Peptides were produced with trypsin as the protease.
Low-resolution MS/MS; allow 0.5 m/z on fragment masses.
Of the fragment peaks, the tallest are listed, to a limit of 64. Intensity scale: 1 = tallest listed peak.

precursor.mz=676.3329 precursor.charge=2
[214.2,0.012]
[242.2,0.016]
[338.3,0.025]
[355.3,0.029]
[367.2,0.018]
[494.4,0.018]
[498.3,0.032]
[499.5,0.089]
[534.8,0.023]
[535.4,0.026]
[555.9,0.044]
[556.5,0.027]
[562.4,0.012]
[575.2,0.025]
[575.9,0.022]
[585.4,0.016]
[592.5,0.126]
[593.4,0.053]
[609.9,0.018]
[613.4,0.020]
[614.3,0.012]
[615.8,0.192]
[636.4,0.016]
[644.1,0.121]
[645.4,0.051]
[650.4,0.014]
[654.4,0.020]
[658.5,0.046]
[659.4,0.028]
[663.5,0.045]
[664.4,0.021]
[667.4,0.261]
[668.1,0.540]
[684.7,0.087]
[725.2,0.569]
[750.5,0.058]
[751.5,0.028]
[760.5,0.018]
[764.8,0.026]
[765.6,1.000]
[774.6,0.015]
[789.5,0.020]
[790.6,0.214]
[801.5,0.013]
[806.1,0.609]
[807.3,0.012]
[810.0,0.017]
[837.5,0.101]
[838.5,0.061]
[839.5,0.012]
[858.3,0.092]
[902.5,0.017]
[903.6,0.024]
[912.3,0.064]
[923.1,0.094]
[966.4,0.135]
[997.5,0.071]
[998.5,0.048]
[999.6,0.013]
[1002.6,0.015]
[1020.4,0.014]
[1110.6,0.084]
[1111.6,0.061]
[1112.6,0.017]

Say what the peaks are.
m/z 367.2: y3
m/z 592.5: y5
m/z 663.5: y6
m/z 750.5: y7
m/z 837.5: y8
m/z 997.5: y9
m/z 499.5: y9²⁺
m/z 1110.6: y10
m/z 555.9: y10²⁺
m/z 355.3: b3
m/z 760.5: b7
m/z 645.4: y6-H2O
m/z 338.3: b3-NH3
m/z 498.3: b4-NH3
m/z 667.4: prec-H2O²⁺
m/z 593.4: y5 M+1
m/z 664.4: y6 M+1
m/z 751.5: y7 M+1
m/z 838.5: y8 M+1
m/z 998.5: y9 M+1
m/z 1111.6: y10 M+1

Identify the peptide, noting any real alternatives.
1. QILC(+57.02)SSAPQGYK (high)